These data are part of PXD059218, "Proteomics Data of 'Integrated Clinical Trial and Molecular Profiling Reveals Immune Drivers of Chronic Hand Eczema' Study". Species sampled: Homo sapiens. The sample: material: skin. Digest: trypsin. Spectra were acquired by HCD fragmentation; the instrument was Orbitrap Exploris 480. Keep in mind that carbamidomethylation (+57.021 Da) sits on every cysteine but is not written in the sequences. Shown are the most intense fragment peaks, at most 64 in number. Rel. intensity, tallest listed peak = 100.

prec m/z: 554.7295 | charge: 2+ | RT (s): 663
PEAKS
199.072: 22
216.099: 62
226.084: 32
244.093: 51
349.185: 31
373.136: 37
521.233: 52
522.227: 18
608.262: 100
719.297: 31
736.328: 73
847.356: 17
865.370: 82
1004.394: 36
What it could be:
1) NEEQSGDSSR	99%
Calculated mass: 1107.4429 Da
Explained intensity: 88%
Protein: Filaggrin (FLG, P20930)
Residues: 3167-3176
Observed mass: 1107.444 Da
Order not fixed by the main ion series: N1-E2, G6-D7, S8-R10
Matched peaks: y(6) (608.262) | y(8) (865.370) | y(7) (736.328) | a(2) (216.099) | y(5) (521.233) | b(2) (244.093) | b(3) (373.136) | b(2)-H2O (226.084) | y(7)-NH3 (719.297) | y(3) (349.185) | y(8)-H2O (847.356)